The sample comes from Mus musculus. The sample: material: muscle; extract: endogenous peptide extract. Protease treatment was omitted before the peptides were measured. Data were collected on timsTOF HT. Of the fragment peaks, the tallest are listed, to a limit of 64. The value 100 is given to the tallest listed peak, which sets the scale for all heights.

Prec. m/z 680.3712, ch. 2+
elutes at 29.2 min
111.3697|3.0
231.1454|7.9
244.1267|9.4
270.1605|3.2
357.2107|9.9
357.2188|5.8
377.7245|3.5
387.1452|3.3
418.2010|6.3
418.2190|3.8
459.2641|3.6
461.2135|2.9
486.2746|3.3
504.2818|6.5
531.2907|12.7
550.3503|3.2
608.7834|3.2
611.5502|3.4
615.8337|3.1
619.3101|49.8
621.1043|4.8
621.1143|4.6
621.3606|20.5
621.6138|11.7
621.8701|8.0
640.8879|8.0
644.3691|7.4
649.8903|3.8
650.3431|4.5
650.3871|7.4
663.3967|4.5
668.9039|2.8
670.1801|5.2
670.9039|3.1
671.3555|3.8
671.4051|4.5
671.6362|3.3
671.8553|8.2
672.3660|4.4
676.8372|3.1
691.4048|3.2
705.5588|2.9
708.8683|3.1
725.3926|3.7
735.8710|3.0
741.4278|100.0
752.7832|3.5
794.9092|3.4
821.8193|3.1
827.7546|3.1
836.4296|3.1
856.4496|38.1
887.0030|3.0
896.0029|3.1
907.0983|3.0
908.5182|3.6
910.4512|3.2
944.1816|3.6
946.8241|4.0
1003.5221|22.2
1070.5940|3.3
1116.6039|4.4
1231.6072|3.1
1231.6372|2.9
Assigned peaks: 418.2010 y3 +QDR, 531.2907 y4 +I, 644.3691 y5 +I, 741.4278 y6 +P, 856.4496 y7 +D, 1003.5221 y8 +F, 1116.6039 y9 +L, 1231.6372 y10 +D, 244.1267 b2 +KD, 357.2107 b3 +L, 504.2818 b4 +F, 619.3101 b5 +D, 1070.5940 b9, 486.2746 b4-H2O, 671.3555 precursor-H2O 2+, 671.8553 precursor-NH3 2+
Peptide call: KDLFDPIIQDR
Assignment confidence: very high
Not ruled out: nothing close
Modified residues: none
Formula: C61H98N16O19
Theoretical neutral mass: 1358.7194 Da
Backbone bonds with an ion: 9 of 10
Protein match: Creatine kinase M-type (Ckm, P07310)
Position in protein: 86-96
Protein's organism: Mus musculus
Neutral mass: 1358.728 Da
Residues the ladder does not order: D10-R11